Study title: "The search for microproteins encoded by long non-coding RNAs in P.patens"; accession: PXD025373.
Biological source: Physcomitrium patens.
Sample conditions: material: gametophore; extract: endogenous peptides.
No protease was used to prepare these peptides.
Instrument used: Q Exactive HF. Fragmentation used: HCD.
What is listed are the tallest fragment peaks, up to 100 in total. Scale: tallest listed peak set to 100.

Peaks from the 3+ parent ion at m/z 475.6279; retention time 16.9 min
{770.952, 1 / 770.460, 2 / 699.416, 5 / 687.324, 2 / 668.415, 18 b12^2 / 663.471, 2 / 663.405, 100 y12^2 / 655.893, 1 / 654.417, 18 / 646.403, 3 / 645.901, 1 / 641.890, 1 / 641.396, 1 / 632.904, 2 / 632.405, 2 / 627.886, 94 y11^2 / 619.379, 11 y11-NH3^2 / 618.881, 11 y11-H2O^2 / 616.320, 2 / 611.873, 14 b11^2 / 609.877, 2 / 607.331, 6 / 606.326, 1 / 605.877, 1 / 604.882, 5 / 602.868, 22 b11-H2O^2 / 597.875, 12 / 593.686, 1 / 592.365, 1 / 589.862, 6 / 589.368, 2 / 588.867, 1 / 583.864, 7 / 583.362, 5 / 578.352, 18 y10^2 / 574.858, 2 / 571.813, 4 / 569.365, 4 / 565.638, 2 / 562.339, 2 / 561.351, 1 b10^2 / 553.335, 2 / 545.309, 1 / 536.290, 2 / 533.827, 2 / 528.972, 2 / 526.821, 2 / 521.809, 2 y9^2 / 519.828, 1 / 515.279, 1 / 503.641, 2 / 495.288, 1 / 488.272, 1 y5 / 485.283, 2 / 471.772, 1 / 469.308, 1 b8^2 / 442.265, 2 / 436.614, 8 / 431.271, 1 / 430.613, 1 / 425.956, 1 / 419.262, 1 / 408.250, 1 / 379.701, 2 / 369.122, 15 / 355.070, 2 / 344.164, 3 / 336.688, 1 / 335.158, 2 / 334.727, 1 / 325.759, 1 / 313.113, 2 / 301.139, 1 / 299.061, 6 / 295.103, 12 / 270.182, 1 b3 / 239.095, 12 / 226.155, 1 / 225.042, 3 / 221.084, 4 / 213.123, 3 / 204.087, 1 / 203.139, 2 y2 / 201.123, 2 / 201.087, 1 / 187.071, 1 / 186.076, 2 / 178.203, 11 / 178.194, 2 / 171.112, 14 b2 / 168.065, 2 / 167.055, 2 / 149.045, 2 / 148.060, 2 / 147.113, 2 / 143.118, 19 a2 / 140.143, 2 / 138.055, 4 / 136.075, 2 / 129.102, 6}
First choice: VAVLNRKRPSTLA
Probability correct: 0.99
Competing matches: none
Modified residues: none; Error: -0.3 ppm; Share of listed intensity explained: 56%